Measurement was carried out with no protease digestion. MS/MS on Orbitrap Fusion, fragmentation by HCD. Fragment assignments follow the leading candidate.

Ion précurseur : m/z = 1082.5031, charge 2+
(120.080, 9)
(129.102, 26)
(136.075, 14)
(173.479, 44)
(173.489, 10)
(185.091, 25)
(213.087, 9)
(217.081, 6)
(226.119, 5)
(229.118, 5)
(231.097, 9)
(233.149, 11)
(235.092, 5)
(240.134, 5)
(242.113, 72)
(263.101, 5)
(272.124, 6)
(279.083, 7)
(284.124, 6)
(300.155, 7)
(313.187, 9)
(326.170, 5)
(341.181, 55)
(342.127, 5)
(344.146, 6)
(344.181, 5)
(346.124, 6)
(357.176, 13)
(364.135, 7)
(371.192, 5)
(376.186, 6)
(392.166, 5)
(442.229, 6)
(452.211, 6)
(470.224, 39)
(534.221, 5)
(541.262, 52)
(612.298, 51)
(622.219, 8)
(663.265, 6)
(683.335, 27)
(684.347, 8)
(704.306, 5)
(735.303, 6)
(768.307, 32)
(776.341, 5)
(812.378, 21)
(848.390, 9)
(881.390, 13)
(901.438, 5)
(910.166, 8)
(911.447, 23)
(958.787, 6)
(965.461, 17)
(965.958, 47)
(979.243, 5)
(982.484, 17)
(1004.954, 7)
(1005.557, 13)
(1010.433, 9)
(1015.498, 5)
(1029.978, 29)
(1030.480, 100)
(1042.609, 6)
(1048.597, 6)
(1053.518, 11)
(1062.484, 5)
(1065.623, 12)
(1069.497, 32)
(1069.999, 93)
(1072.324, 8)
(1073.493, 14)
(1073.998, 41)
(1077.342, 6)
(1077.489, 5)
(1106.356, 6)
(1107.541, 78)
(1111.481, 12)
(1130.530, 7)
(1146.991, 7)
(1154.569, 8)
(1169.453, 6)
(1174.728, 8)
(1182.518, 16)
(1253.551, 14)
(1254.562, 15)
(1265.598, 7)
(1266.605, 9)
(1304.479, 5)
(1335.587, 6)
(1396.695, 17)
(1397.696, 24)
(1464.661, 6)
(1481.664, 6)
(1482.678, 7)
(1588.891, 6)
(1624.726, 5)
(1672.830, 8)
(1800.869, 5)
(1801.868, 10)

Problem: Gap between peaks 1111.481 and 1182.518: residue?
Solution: The gap comes to 71.037. The residue that fits is alanine (A), residue mass 71.037.

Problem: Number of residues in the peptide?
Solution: 21 residues in total.

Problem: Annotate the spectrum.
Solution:
  235.092 y2 +ES
  364.135 y3 +E
  768.307 y6 +KM[+15.9949]E
  881.390 y7 +I
  1010.433 y8 +E
  1111.481 y9 +T
  1182.518 y10 +A
  1253.551 y11 +A
  1481.664 y13 +EV
  185.091 b2 +[+42.0106]-AA
  242.113 b3 +G
  341.181 b4 +V
  470.224 b5 +E
  541.262 b6 +A
  612.298 b7 +A
  683.335 b8 +A
  812.378 b9 +E
  911.447 b10 +V
  982.484 b11 +A
  1053.518 b12 +A
  1154.569 b13 +T
  1396.695 b15 +EI
  1800.869 b18 +KM[+15.9949]E
  965.461 b19++ +E
  1029.978 b20++ +E
  217.081 y2-H2O
  346.124 y3-H2O
  704.306 y6-CH4SO
  1335.587 y12-NH3
  452.211 b5-H2O
  1265.598 b14-H2O
  313.187 a4
  442.229 a5
  1073.493 precursor-H2O++
  213.087 internal TE-H2O
  229.118 internal VE
  231.097 internal TE
  272.124 internal EAA
  300.155 internal VEA
  326.170 internal TEI-H2O
  344.181 internal TEI
  357.176 internal AGVE
  371.192 internal VEAA
  534.221 internal KM[+15.9949]EE
  1254.562 y11 isotope
  1266.605 b14-H2O isotope
  1397.696 b15 isotope
  1482.678 y13 isotope
  1801.868 b18 isotope

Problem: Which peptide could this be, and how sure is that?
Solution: [+42.0106]-AAGVEAAAEVAATEIKM[+15.9949]EEES
ID confidence: very strong

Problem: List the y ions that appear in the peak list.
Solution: y2, y3, y6, y7, y8, y9, y10, y11 and y13.

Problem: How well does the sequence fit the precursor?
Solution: From the calculated m/z, 1082.5017, an error of +1.3 ppm follows.

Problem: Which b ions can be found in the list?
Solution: b2, b3, b4, b5, b6, b7, b8, b9, b10, b11, b12, b13, b15, b18, b19 and b20.